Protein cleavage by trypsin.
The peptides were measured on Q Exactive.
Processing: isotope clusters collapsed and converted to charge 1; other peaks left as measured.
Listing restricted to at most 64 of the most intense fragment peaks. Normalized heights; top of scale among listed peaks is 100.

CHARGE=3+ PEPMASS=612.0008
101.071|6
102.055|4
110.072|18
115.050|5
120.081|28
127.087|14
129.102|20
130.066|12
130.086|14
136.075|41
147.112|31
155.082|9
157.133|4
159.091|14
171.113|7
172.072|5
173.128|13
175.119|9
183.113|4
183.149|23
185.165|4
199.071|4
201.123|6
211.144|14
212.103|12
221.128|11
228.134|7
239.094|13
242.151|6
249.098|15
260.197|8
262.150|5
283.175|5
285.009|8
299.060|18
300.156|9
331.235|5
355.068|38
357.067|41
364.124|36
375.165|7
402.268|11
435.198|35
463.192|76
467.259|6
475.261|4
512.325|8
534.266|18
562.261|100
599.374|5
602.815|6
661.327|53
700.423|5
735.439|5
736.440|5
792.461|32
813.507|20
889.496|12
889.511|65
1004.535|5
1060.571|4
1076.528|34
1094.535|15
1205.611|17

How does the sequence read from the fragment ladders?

Precursor neutral mass is 1832.981 Da (m/z 612.0008, charge state 3+).

y series (read from the C-terminus; start 19.018, water plus a proton):
y1 147.112: +128.094 = K
y2 260.197: +113.085 = L/I
y3 331.235: +71.038 = A
y4 402.268: +71.033 = A
y(n) 735.439: +333.171 = a gap of unknown composition
y(n) 792.461: +57.022 = G
y(n) 889.511: +97.050 = P
y(n) 1060.571: +171.060 = a gap (could be G + N, in either order)
From the end of the y ladder to the whole peptide (MH+): 773.42 = a gap of unknown composition

Reading from the N-terminal end, the b series starts at a proton (1.007):
b2 249.098: +248.091 = a gap (could be M(+15.99) + T, in either order)
b3 364.124: +115.026 = D
b4 463.192: +99.068 = V
b5 562.261: +99.069 = V
b6 661.327: +99.066 = V

Between the cleavages of b 661.327 and y 1060.571, by the precursor mass: 113.10 = L/I

Result: [248.091]DVVVL[171.060]PG[333.171]AALK, incomplete where a mass is shown. L stands for leucine or isoleucine, which have the same mass.

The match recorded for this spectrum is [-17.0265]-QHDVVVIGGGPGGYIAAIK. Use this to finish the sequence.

248.091: [-17.0265]-QH, 248.091 by calculation
171.060: GGG, 171.064 by calculation
333.171: GYI, 333.169 by calculation
Its calculated mass is 1832.978 Da, and the precursor gives 1832.981.

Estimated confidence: high
Matched peaks: 562.261 = b5, 463.192 = b4, 889.511 = y9, 661.327 = b6, 136.075 = immonium Y, 364.124 = b3, 435.198 = a4, 792.461 = y8, 147.112 = y1, 129.102 = y1-H2O, 534.266 = a5, 110.072 = immonium H, 249.098 = b2, 127.087 = GP-CO internal, 130.086 = y1-NH3, 212.103 = GGP internal, 402.268 = y4, 155.082 = GP internal, 260.197 = y2, 375.165 = PGGY internal, 171.113 = IG internal, 228.134 = IGG internal, 101.071 = immonium Q, 331.235 = y3, 115.050 = GG internal, 172.072 = GGG internal, 735.439 = y7, 1060.571 = y12